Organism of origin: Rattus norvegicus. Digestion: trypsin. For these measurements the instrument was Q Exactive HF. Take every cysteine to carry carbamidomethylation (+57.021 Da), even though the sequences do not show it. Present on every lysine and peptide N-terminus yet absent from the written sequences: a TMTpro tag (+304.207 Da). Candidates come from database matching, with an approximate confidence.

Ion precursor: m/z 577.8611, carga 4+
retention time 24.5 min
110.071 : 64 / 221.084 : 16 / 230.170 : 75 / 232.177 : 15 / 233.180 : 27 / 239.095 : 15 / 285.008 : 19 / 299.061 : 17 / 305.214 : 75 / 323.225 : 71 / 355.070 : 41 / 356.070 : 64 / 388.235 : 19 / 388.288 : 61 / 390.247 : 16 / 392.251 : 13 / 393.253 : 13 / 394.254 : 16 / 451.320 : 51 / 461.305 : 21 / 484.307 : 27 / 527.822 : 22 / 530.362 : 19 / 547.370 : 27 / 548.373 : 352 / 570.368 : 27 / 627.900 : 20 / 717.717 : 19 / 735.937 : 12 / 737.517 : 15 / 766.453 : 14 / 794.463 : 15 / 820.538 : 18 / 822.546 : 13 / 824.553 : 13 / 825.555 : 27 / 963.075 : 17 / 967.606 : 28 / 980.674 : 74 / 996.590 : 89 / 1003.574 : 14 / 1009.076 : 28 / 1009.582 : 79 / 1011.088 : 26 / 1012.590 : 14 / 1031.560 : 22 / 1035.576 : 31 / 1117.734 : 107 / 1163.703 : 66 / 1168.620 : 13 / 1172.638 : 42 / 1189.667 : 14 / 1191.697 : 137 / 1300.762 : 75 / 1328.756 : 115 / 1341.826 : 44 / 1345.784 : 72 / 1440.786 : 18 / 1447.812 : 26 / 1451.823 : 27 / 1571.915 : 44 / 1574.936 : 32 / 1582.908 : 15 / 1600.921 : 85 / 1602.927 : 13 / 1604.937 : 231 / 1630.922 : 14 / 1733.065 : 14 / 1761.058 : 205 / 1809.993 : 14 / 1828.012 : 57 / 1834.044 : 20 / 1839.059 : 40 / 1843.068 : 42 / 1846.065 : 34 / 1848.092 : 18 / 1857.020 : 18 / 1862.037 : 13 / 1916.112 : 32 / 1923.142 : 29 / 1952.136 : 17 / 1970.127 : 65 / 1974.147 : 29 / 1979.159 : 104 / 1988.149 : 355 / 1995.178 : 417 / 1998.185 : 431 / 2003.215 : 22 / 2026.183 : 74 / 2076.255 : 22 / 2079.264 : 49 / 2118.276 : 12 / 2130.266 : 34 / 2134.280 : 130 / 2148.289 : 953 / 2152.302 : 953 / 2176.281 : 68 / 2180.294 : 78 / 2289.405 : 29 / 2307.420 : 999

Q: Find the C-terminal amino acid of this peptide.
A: Lysine (K)

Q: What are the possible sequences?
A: KTESHHKPK, 0.99

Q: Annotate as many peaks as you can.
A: [(548.373, "y2"), (1761.058, "b7"), (1191.697, "b5"), (1328.756, "b6"), (1117.734, "y4"), (305.214, "tag ion"), (1300.762, "a6"), (980.674, "y3"), (1163.703, "a5"), (110.071, "H immonium"), (451.320, "y1"), (1571.915, "y8"), (1341.826, "y6"), (967.606, "b3"), (484.307, "b3²⁺"), (527.822, "b4²⁺"), (627.900, "y5²⁺"), (530.362, "y2-H2O"), (737.517, "b1"), (1733.065, "a7"), (735.937, "y7²⁺")]